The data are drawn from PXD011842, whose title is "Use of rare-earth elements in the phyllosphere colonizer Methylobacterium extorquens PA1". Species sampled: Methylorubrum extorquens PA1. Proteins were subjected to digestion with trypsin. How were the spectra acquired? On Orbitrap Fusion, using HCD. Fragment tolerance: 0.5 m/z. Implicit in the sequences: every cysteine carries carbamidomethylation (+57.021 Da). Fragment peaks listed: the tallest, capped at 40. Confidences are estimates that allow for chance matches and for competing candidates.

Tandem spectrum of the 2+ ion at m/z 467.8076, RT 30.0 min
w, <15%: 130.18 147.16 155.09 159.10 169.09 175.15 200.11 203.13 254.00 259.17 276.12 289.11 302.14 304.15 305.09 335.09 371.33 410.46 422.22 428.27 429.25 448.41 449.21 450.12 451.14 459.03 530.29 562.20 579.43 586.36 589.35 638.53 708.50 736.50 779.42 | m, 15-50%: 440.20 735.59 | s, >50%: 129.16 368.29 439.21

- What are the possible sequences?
  AKPPIPALK 95%

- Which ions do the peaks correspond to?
  147.16 -> y1, 428.27 -> y4, 638.53 -> y6, 735.59 -> y7, 368.29 -> y7^2+, 200.11 -> b2, 129.16 -> y1-H2O, 586.36 -> b6-H2O, 736.50 -> y7 13C

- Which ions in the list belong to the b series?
  b2.

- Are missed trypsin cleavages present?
  It has none.